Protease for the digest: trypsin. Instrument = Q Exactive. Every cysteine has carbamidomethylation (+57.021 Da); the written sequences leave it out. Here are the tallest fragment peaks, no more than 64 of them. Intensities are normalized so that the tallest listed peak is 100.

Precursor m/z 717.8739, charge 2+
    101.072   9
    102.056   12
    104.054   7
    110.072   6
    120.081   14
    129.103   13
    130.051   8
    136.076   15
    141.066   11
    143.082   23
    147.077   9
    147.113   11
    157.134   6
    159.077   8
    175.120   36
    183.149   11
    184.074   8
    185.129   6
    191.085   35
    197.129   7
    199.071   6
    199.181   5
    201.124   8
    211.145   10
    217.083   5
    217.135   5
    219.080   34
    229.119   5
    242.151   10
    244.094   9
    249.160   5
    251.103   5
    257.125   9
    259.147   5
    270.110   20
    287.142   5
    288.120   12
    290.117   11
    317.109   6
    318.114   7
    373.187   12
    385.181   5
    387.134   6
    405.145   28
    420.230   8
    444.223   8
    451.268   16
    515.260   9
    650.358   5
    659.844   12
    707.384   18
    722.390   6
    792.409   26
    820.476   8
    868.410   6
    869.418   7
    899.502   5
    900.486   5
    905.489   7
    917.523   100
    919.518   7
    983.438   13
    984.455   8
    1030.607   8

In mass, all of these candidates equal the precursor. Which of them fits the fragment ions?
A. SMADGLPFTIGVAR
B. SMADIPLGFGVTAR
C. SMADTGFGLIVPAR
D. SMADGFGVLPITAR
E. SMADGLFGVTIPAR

Answer B: SMADIPLGFGVTAR.

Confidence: 99%
Fragment assignments: 917.523 y9; 175.120 y1; 191.085 a2; 219.080 b2; 405.145 b4; 707.384 y7; 120.081 immonium F; 290.117 b3; 183.149 internal IP-CO; 211.145 internal IP; 1030.607 y10; 820.476 y8; 201.124 internal VT; 104.054 immonium M; 318.114 internal MAD; 387.134 b4-H2O; 229.119 internal DI; 899.502 y9-H2O; 900.486 y9-NH3; 650.358 y6